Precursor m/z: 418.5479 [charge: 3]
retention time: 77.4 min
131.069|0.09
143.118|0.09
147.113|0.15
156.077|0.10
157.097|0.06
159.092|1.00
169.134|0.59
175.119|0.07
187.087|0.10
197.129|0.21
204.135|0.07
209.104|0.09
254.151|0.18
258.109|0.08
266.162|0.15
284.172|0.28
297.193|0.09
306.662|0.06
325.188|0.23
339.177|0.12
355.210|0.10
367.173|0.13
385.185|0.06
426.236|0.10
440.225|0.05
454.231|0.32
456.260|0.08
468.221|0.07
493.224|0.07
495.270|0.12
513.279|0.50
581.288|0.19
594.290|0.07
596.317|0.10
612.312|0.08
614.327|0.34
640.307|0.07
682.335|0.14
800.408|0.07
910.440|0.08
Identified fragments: 147.113 (y1), 284.172 (y2), 355.210 (y3), 456.260 (y4), 513.279 (y5), 614.327 (y6), 800.408 (y7), 197.129 (b2), 254.151 (b3), 325.188 (b4), 454.231 (b5), 640.307 (b6), 266.162 (y2-H2O), 495.270 (y5-H2O), 596.317 (y6-H2O), 169.134 (a2), 297.193 (a4), 426.236 (a5), 612.312 (a6), 157.097 (int(VG)), 209.104 (int(AH)), 258.109 (int(GAE)), 367.173 (int(GTAH)), 159.092 (imm. W)
Putative peptide: PVGAEWTGTAHK, high
Modifications: none; Formula: C56H84N16O17; Monoisotopic mass: 1252.6200 Da; Share of listed intensity explained: 78%; Backbone bonds with an ion: 10 of 11; Neutral mass: 1252.622 Da; Residues whose order the peaks leave open: P1-V2

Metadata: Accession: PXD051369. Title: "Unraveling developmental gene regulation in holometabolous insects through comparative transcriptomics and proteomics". The sample analysed here came from Bombyx mori. Experimental condition: material: whole animal; time: pupa, day 3 post-pupation; stage: pupa. Enzymatic digestion was performed using trypsin. Tandem mass spectra were obtained on Orbitrap Exploris 480 by means of HCD fragmentation.